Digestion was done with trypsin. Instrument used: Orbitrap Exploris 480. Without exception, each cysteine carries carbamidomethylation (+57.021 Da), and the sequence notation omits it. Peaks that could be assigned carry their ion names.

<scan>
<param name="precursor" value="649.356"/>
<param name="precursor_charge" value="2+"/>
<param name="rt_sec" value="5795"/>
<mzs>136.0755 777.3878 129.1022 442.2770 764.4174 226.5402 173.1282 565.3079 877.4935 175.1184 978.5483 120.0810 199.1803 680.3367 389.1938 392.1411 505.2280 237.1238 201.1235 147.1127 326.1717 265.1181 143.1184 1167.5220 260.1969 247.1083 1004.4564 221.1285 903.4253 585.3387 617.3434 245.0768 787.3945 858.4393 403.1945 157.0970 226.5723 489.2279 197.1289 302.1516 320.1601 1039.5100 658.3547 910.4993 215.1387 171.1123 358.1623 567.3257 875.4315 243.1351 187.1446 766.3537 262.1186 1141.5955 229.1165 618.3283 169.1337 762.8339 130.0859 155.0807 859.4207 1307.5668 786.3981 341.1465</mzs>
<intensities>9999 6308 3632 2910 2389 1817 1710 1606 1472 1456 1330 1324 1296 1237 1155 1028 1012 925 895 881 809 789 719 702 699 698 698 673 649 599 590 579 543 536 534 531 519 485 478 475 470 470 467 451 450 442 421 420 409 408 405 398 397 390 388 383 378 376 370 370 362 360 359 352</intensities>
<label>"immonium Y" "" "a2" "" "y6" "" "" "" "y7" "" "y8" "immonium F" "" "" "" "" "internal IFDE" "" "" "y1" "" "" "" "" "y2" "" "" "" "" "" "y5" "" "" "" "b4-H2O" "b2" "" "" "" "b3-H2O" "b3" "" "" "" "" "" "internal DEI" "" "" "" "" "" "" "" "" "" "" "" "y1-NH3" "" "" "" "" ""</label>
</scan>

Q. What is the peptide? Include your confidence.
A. GVYTIFDEIIK
Confidence: confident, 99%

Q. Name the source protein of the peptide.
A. Uncharacterized protein (Ferpe_1333, H9UD17), residues 170 to 180.